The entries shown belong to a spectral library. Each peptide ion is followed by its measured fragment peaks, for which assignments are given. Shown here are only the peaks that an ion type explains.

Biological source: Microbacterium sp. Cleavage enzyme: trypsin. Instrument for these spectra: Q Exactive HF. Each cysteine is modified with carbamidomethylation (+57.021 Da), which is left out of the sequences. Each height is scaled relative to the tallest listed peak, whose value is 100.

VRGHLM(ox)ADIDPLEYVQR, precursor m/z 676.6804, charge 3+
175.119,34 y1
183.149,17 internal-PL-28
185.092,4 internal-DP-28
211.144,6 internal-PL
213.088,4 internal-DP
229.117,4 internal-DI
303.176,4 y2
402.246,5 y3
422.262,4 a4
448.725,14 b8(2+)
450.258,22 b4
562.778,5 b10(2+)
563.343,13 b5
565.306,33 y4
694.348,29 y5
807.440,18 y6
832.445,12 b8-64
896.443,20 b8
904.488,100 y7
1009.525,5 b9
1019.516,26 y8
1124.554,20 b10
1318.661,5 y11
Assignment confidence: almost certain

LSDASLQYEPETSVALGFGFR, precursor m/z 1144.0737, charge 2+
173.128,4 a2
175.119,15 y1
201.123,4 b2
242.151,4 internal-LQ
316.150,5 b3
387.190,4 b4
456.211,7 b5-18
569.302,4 b6-18
583.301,7 y5
715.360,5 b7
767.421,7 y7
986.504,13 y18(2+)
1280.663,100 y12
1409.708,38 y13
1572.783,39 y14
1683.815,6 y15-17
1700.848,20 y15
1813.910,5 y16
Assignment confidence: highly likely

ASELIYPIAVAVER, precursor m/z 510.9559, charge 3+
136.076,65 Imm-Y
141.066,12 b2-18
143.118,46 internal-AV-28
159.078,23 b2
171.112,23 internal-AV
175.119,91 y1
183.149,45 internal-PI-28
211.145,13 internal-PI
215.138,13 internal-EL-28
243.134,16 internal-EL
270.110,15 b3-18
401.202,13 b4
403.230,21 y3
474.267,55 y4
573.335,41 y5
644.374,100 y6
757.449,13 y7
854.508,19 y8
Assignment confidence: almost certain

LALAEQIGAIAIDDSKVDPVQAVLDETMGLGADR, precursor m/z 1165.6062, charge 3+
240.098,9 internal-EQ-18
242.149,19 internal-QI
256.165,19 internal-ALA
258.109,16 internal-EQ
298.213,52 b3
313.187,20 internal-GAIA
314.170,20 internal-LAE
325.187,11 internal-PVQ
329.145,21 internal-AEQ
369.250,19 b4
396.223,9 internal-PVQA
418.203,34 y4
442.228,21 internal-LAEQ
480.283,13 b5-18
498.290,15 b5
588.310,27 y6
626.351,55 b6
719.346,15 y7
739.436,28 b7
796.455,11 b8
820.396,17 y8
867.491,24 b9
949.443,47 y9
980.573,9 b10
1064.467,37 y10
1177.553,49 y11
1258.623,13 y12-18
1276.623,25 y12
1347.650,28 y13
1475.705,19 y14
1476.710,19 y14+i
1671.838,70 y16
1672.844,100 y16+i
1786.879,25 y17
1885.929,13 y18
Assignment confidence: almost certain